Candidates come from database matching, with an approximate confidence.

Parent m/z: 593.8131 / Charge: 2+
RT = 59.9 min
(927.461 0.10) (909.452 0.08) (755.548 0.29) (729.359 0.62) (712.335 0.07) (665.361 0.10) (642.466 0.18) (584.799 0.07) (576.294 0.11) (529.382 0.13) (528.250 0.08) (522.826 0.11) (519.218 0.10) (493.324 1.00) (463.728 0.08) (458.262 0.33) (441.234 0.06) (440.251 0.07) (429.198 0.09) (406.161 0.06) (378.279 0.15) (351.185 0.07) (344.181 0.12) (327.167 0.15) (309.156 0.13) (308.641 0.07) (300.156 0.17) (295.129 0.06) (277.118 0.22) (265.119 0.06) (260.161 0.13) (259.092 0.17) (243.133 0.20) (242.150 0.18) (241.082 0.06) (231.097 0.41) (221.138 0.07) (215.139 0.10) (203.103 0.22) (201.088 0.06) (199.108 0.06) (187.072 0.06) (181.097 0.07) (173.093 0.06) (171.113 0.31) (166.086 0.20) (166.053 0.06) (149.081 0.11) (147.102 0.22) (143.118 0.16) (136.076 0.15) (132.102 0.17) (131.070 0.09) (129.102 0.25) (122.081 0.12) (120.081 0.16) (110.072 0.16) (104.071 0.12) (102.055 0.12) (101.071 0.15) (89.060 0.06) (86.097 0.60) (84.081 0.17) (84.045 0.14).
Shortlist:
  KEM[+15.9949]NPLPTQL - 0.99
Modifications: oxidation on M3
Formula: C51H87N13O17S
Theoretical neutral mass: 1185.6064 Da
Precursor error: +4.5 ppm
Intensity explained: 38%
Bonds covered: 5 of 9
Observed mass: 1185.612 Da
Order taken from the database: K1-N4, P7-T8
Annotation:
(927.461 0.10)(b8) (909.452 0.08)(b8-H2O) (755.548 0.29)(unassigned) (729.359 0.62)(b6) (712.335 0.07)(b6-NH3) (665.361 0.10)(b6-CH4SO) (642.466 0.18)(unassigned) (584.799 0.07)(unassigned) (576.294 0.11)(unassigned) (529.382 0.13)(unassigned) (528.250 0.08)(unassigned) (522.826 0.11)(unassigned) (519.218 0.10)(b4) (493.324 1.00)(unassigned) (463.728 0.08)(unassigned) (458.262 0.33)(y4) (441.234 0.06)(y4-NH3) (440.251 0.07)(y4-H2O) (429.198 0.09)(unassigned) (406.161 0.06)(unassigned) (378.279 0.15)(unassigned) (351.185 0.07)(unassigned) (344.181 0.12)(y3-NH3) (327.167 0.15)(internal PTQ) (309.156 0.13)(internal PTQ-H2O) (308.641 0.07)(b5(2+)) (300.156 0.17)(unassigned) (295.129 0.06)(unassigned) (277.118 0.22)(unassigned) (265.119 0.06)(unassigned) (260.161 0.13)(y2) (259.092 0.17)(unassigned) (243.133 0.20)(y2-NH3) (242.150 0.18)(y2-H2O) (241.082 0.06)(unassigned) (231.097 0.41)(unassigned) (221.138 0.07)(unassigned) (215.139 0.10)(unassigned) (203.103 0.22)(unassigned) (201.088 0.06)(unassigned) (199.108 0.06)(unassigned) (187.072 0.06)(unassigned) (181.097 0.07)(unassigned) (173.093 0.06)(unassigned) (171.113 0.31)(unassigned) (166.086 0.20)(unassigned) (166.053 0.06)(unassigned) (149.081 0.11)(unassigned) (147.102 0.22)(unassigned) (143.118 0.16)(unassigned) (136.076 0.15)(unassigned) (132.102 0.17)(y1) (131.070 0.09)(unassigned) (129.102 0.25)(unassigned) (122.081 0.12)(unassigned) (120.081 0.16)(unassigned) (110.072 0.16)(unassigned) (104.071 0.12)(unassigned) (102.055 0.12)(imm(E)) (101.071 0.15)(imm(Q)) (89.060 0.06)(unassigned) (86.097 0.60)(imm(L/I)) (84.081 0.17)(imm(K-NH3)) (84.045 0.14)(imm(E-H2O)).

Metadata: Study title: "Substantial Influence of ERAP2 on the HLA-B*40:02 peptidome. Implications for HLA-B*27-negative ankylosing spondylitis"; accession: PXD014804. The sample was prepared from Homo sapiens. Recorded for this sample: strain: HMy2.C1R transfected with HLA-B*40:02; material: B lymphoblastoid cells; extract: HLA class I-bound peptides (W6/32 immunoaffinity, acid elution). No digest: the peptides were measured without adding a protease. The peptide ions were fragmented by HCD; the mass spectrometer was Q Exactive.